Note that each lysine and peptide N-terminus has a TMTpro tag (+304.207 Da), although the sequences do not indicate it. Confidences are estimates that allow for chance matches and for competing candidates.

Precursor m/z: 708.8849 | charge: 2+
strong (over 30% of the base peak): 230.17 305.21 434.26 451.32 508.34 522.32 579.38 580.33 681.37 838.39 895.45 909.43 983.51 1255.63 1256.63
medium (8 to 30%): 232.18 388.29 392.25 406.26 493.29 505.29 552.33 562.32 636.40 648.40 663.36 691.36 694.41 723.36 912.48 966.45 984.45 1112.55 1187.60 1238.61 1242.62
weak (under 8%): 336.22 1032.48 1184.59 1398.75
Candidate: EAW(diox)DAGK
Match confidence: 0.90
Formula: C50[13C]14H99N11[15N]4O20
Theoretical neutral mass: 1415.7542 Da
Explained intensity: 46%
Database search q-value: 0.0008
Organism: Mus musculus
Neutral mass: 1415.755 Da
Residues whose order the peaks leave open: none
Assigned peaks:
  451.32 y1+
  508.34 y2+
  579.38 y3+
  694.41 y4+
  912.48 y5+
  983.51 y6+
  434.26 b1+
  505.29 b2+
  723.36 b3+
  838.39 b4+
  909.43 b5+
  966.45 b6+
  895.45 y5-NH3+
  406.26 a1+
  305.21 tag ion

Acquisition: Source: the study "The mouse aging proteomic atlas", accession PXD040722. The sample comes from Mus musculus. Conditions of this sample: strain: C57BL/6J; genotype: wild type; mixed in run: ages 6, 15, 24 and 30 months. The sample was digested using trypsin. Spectra from Orbitrap Fusion Lumos.